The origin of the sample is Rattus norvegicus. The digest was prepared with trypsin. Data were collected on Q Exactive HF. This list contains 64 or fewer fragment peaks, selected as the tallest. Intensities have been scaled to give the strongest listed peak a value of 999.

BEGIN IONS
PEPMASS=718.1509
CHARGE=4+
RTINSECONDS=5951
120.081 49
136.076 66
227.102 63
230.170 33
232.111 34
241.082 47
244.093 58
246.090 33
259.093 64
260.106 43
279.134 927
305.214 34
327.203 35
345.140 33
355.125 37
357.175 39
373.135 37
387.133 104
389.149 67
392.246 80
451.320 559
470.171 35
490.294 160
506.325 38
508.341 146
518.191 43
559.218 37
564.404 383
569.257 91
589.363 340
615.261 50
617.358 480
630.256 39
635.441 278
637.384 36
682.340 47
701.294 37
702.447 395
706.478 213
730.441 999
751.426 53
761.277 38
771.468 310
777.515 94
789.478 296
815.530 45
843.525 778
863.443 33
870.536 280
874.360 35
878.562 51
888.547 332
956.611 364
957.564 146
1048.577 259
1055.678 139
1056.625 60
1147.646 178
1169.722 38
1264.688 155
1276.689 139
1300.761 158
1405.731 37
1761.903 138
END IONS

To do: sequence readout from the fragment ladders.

The precursor sits at m/z 718.1509 with charge 4+, so the neutral mass is 2868.574 Da.

Series: y; read from: C-terminus; start: water plus a proton (19.018):
y1 451.320: +432.302 = K(+304.21)
y2 564.404: +113.084 = L/I
y3 635.441: +71.037 = A
y4 706.478: +71.037 = A
y5 777.515: +71.037 = A
y6 878.562: +101.047 = T
y ion 1264.688: +386.126 = a gap, not read here
From the last y ion to the intact peptide (MH+): 1604.89 = a gap, not read here

The b-ion series, read from the N-terminus, with a start of 1.007 (one proton):
b1 392.246: +391.239 = S with the terminal +304.21
b3 617.358: +225.112 = a mass that would fit P + Q
b4 730.441: +113.083 = L/I
b5 843.525: +113.084 = L/I
b6 956.611: +113.086 = L/I
b7 1055.678: +99.067 = V
b8 1169.722: +114.044 = N
b9 1300.761: +131.039 = M

From b 1300.761, y 1264.688 and the neutral mass: 305.14 = a gap, not read here

Partial sequence: [TMTpro]-S{225.112}LLLVNM{305.14}{386.126}TAAALK[TMTpro]. Read L as L or I.

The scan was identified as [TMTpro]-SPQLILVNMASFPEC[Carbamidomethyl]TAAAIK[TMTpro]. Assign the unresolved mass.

225.112 Da is PQ, whose residues add up to 225.111.
305.14 Da is ASF, whose residues add up to 305.138.
386.126 Da is PEC[Carbamidomethyl], whose residues add up to 386.126.
The whole peptide comes to 2868.574 Da, against 2868.574 measured.

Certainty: firm, 99%
Fragment assignments:
* 120.081 = immonium F
* 227.102 = PE internal
* 246.090 = NM internal
* 305.214 = intact tag
* 327.203 = LVN internal
* 387.133 = PEC[Carbamidomethyl] internal
* 392.246 = b1
* 451.320 = y1
* 559.218 = PEC[Carbamidomethyl]TA internal
* 564.404 = y2
* 589.363 = a3
* 617.358 = b3
* 630.256 = PEC[Carbamidomethyl]TAA internal
* 635.441 = y3
* 702.447 = a4
* 706.478 = y4
* 730.441 = b4
* 777.515 = y5
* 815.530 = a5
* 843.525 = b5
* 878.562 = y6
* 956.611 = b6
* 1055.678 = b7
* 1169.722 = b8
* 1264.688 = y9
* 1300.761 = b9